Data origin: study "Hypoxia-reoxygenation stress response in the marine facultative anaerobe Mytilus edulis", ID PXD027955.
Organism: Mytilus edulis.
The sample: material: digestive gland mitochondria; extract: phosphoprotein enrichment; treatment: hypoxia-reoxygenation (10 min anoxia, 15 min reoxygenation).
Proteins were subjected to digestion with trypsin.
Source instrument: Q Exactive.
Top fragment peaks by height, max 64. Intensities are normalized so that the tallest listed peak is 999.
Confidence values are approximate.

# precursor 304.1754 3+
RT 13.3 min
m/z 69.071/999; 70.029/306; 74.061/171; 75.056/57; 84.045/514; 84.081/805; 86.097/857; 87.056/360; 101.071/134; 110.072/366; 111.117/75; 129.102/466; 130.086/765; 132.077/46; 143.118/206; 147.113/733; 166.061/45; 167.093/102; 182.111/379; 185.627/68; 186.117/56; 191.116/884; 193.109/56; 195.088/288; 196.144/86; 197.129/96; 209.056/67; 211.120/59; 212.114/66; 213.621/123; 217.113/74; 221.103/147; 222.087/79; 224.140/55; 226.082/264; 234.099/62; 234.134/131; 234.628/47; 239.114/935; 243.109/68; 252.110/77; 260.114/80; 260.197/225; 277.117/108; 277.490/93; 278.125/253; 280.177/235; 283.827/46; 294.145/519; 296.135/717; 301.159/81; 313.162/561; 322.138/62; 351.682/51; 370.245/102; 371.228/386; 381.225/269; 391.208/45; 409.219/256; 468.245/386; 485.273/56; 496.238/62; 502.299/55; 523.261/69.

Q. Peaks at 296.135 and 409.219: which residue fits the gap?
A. Observed 113.084, residue mass 113.084, matched to leucine or isoleucine (L/I).

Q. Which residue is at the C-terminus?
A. K, that is, lysine.

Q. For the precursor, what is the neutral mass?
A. Neutral mass: 909.504 Da; formula: (m/z − 1.00728) × 3.

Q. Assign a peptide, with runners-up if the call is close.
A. THGINQLK
ID confidence: very high, 99%

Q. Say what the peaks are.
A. 74.061 is y1(2+), 84.045 is imm(Q-NH3), 84.081 is imm(K-NH3), 86.097 is imm(L/I), 87.056 is imm(N), 101.071 is imm(Q), 110.072 is imm(H), 129.102 is y1-H2O, 130.086 is y1-NH3, 147.113 is y1, 186.117 is y3-NH3(2+), 211.120 is a2, 221.103 is b2-H2O, 239.114 is b2, 260.197 is y2, 278.125 is b3-H2O, 296.135 is b3, 370.245 is y3-H2O, 371.228 is y3-NH3, 381.225 is a4, 391.208 is b4-H2O, 409.219 is b4, 485.273 is y4-NH3, 502.299 is y4, 523.261 is b5

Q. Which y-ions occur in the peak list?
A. y1, y2 and y4.

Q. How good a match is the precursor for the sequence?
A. By calculation the m/z is 304.1750, which means an error of +1.3 ppm.